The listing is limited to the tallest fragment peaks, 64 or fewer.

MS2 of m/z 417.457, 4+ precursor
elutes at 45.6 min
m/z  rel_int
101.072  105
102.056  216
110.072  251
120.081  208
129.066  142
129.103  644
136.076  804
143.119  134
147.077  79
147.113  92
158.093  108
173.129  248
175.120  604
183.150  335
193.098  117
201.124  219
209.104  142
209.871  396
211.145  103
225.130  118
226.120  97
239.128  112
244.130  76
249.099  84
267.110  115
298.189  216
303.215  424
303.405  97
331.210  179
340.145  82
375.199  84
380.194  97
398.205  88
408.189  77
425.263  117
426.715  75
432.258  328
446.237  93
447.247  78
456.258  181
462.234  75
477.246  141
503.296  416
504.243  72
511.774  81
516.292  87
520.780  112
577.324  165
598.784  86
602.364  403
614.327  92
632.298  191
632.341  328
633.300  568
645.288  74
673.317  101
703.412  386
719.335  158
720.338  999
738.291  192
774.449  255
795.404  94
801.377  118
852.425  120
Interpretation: AGVDKGTDAGYEAERK
Certainty: 99%
Chemical formula: C69H111N21O27
Calculated mass: 1665.7958 Da
Intensity explained: 39%
Cleavages seen: 11 of 15
Protein: Trifunctional enzyme subunit alpha, mitochondrial (Mtpalpha, Q9V397)
Position in protein: 322-337
Species: Drosophila melanogaster
Stretches of unproven order: A1-G2, D4-K5, G6-D8
Marked peaks: a2 = 101.07 | imm E = 102.06 | b2 = 129.07 | y1-H2O = 129.10 | imm Y = 136.08 | y1 = 147.11 | y2 = 303.22 | y6²⁺ = 398.21 | y7²⁺ = 426.72 | y3 = 432.26 | y8²⁺ = 462.23 | y4 = 503.30 | y11²⁺ = 598.78 | y5-H2O = 614.33 | y5 = 632.34 | y13²⁺ = 720.34 | y6 = 795.40 | y7 = 852.43
Probable second peptide in the scan: ISGEDVGR (2+, m/z 416.71): y1 = 175.12 | b2 = 201.12 | y3 = 331.21 | y4 = 446.24 | y6 = 632.30 | y7 = 719.34

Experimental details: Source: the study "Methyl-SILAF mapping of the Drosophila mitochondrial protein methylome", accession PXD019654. Material from Drosophila melanogaster was analysed. Enzymatic digestion was performed using trypsin. Frag. method: HCD.